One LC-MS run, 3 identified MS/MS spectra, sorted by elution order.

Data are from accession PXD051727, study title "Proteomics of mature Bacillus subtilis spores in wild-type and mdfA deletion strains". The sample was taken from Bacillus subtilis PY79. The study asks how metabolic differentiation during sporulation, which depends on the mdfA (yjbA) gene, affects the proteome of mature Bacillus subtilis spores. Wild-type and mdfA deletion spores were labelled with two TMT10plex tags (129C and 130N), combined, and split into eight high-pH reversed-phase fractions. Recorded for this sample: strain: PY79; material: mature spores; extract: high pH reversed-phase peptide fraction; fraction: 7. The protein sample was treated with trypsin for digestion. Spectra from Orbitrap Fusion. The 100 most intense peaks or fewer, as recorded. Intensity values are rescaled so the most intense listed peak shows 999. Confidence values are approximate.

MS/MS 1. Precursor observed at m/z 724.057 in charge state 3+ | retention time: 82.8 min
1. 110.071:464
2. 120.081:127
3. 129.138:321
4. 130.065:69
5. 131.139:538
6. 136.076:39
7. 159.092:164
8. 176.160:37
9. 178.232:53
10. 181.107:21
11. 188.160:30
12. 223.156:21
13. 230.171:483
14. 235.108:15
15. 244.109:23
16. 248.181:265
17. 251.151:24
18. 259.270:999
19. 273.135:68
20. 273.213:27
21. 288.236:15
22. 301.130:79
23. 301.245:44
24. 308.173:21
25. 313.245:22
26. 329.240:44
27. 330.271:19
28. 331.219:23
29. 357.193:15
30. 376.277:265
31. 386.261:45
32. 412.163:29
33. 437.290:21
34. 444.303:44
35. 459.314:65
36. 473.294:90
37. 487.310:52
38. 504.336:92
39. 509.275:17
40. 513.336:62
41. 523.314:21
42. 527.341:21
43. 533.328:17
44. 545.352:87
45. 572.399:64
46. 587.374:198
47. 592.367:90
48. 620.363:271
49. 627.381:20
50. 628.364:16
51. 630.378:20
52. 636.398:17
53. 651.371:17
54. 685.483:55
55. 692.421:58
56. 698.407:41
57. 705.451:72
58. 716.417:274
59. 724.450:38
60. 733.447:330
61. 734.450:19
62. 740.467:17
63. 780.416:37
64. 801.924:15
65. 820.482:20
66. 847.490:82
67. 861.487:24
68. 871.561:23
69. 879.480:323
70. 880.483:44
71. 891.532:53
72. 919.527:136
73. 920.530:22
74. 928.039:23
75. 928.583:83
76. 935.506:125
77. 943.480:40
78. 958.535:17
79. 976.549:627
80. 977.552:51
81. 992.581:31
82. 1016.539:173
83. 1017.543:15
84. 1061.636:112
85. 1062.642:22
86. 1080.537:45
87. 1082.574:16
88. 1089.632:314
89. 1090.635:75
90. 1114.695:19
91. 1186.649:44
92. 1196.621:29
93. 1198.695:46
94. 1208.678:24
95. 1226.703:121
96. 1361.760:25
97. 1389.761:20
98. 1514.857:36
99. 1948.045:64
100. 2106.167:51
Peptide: [TMT6plex]-VGSFLWGLHYEM[Oxidation]QK[TMT6plex] selected as M+1 - 99%
Calculated monoisotopic mass: 2168.1494 Da
Bond coverage: 13 of 13
Protein: Oxygen-independent coproporphyrinogen-III oxidase-like protein HemZ (hemZ, Q796V8)
Taxon: Bacillus subtilis
Peak assignments: {"110.071": "immonium H", "120.081": "immonium F", "129.138": "tag reporter", "131.139": "tag reporter", "136.076": "immonium Y", "159.092": "immonium W", "230.171": "whole tag", "301.245": "a1", "308.173": "int. GLH", "329.240": "b1", "357.193": "int. LWG", "376.277": "y1", "386.261": "b2", "473.294": "b3", "487.310": "y2-NH3", "504.336": "y2", "587.374": "y3-CH4SO", "592.367": "a4", "620.363": "b4", "651.371": "y3", "705.451": "a5", "716.417": "y4-CH4SO", "733.447": "b5", "734.450": "b5 M+1", "780.416": "y4", "879.480": "y5-CH4SO", "880.483": "y5-CH4SO M+1", "891.532": "a6", "919.527": "b6", "920.530": "b6 M+1", "943.480": "y5", "958.535": "b7-H2O", "976.549": "b7", "977.552": "b7 M+1", "1016.539": "y6-CH4SO", "1017.543": "y6-CH4SO M+1", "1061.636": "a8", "1062.642": "a8 M+1", "1080.537": "y6", "1089.632": "b8", "1090.635": "b8 M+1", "1186.649": "y8-CH4SO", "1198.695": "a9", "1208.678": "b9-H2O", "1226.703": "b9", "1361.760": "a10", "1389.761": "b10"}

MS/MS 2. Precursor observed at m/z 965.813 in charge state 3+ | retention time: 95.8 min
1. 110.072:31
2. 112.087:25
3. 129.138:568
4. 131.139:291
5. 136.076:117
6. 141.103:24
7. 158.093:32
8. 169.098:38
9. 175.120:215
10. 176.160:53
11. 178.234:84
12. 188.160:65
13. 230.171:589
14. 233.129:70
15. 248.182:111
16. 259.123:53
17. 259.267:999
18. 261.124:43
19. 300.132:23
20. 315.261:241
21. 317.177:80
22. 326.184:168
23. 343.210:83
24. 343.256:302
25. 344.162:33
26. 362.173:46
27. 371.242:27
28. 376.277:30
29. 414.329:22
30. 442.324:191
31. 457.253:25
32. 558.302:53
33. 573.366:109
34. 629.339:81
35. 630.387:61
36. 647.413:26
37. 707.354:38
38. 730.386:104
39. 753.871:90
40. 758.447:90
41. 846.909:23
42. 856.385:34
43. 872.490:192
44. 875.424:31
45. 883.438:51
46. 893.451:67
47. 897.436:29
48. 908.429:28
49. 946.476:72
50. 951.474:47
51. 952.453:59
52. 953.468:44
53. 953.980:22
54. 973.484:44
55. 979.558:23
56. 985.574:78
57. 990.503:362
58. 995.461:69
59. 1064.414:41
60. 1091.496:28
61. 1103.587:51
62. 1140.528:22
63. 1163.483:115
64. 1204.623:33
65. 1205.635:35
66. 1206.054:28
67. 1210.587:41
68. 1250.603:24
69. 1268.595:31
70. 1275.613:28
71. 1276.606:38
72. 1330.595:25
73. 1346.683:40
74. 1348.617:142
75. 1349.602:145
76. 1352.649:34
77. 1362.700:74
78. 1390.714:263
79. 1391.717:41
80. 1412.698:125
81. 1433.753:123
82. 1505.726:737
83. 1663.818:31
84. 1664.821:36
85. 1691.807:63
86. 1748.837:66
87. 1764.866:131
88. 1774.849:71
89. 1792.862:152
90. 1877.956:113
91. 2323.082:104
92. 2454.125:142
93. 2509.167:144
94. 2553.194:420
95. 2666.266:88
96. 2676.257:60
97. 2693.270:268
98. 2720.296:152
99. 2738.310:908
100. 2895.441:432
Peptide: [TMT6plex]-IVMGQNLYGYDWTLPYTAGGTPAR and a sodium ion in place of a proton (+21.982 Da), position not fixed by the fragments - 90%
Peak assignments: {"112.087": "immonium R-NH3", "129.138": "tag reporter", "131.139": "tag reporter", "136.076": "immonium Y", "141.103": "int. PA-CO", "158.093": "y1-NH3", "169.098": "int. PA", "175.120": "y1", "230.171": "whole tag", "233.129": "int. PY-CO", "261.124": "int. PY", "300.132": "int. GQN", "315.261": "a1", "326.184": "y3-NH3", "343.210": "y3", "343.256": "b1", "344.162": "int. PYT-H2O", "362.173": "int. PYT", "414.329": "a2", "442.324": "b2", "558.302": "y6", "573.366": "b3", "629.339": "y7", "630.387": "b4", "730.386": "y8", "758.447": "b5", "872.490": "b6", "893.451": "y9", "973.484": "y10-NH3", "985.574": "b7", "990.503": "y10", "1103.587": "y11", "1268.595": "y23-NH3^2", "1390.714": "y13", "1391.717": "y13 M+1", "1505.726": "b11", "1663.818": "a12", "1664.821": "a12 M+1", "1691.807": "b12", "1764.866": "a13", "1774.849": "b13-H2O", "1792.862": "b13", "2323.082": "y21", "2454.125": "y22", "2895.441": "prec"}

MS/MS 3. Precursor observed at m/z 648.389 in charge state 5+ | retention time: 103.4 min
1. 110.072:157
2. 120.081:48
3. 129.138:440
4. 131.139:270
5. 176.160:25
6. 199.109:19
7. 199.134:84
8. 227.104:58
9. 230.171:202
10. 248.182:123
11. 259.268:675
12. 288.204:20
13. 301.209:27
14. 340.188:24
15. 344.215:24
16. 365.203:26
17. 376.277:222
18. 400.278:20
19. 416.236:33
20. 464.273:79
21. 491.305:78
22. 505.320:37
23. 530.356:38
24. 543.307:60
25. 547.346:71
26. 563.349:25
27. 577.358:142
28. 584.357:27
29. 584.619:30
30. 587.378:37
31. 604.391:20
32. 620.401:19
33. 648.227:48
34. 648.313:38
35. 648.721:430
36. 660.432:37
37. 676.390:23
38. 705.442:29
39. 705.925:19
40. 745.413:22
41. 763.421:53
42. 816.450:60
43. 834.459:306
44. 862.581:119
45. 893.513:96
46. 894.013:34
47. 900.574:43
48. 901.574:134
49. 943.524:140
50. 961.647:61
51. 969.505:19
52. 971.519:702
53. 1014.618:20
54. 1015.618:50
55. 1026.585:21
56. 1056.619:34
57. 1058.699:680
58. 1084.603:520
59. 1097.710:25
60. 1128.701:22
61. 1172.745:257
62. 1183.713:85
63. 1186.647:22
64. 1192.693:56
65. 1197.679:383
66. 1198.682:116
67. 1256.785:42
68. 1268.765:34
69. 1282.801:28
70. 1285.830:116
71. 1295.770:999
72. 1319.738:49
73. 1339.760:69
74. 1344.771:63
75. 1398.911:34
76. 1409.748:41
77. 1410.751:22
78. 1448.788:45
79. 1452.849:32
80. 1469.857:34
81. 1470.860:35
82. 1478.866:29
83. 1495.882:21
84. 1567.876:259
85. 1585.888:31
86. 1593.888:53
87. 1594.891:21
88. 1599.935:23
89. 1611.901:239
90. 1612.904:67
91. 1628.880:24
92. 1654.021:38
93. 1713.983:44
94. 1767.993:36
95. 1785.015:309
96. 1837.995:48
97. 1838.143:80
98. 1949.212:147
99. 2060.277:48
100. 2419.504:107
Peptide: [TMT6plex]-ADIFSAHLLVLSDPELLNPVK[TMT6plex]EK[TMT6plex] selected as M+2 - 99%
Calculated monoisotopic mass: 3234.8836 Da
Bond coverage: 17 of 22
Protein: Phosphoenolpyruvate-protein phosphotransferase (ptsI, P08838)
Taxon: Bacillus subtilis
Peak assignments: {"110.072": "immonium H", "120.081": "immonium F", "129.138": "tag reporter", "131.139": "tag reporter", "199.109": "int. PE-CO", "227.104": "int. PE", "230.171": "whole tag", "301.209": "b1", "340.188": "int. PEL", "376.277": "y1", "416.236": "b2", "505.320": "y2", "676.390": "b4", "745.413": "b5-H2O", "763.421": "b5", "816.450": "b6-H2O", "834.459": "b6", "862.581": "y3", "943.524": "a7", "961.647": "y4", "971.519": "b7", "1058.699": "y5", "1084.603": "b8", "1172.745": "y6", "1197.679": "b9", "1198.682": "b9 M+1", "1285.830": "y7", "1398.911": "y8", "1478.866": "b12-H2O", "1593.888": "b13-H2O", "1594.891": "b13-H2O M+1", "1611.901": "b13", "1612.904": "b13 M+1", "1837.995": "b15"}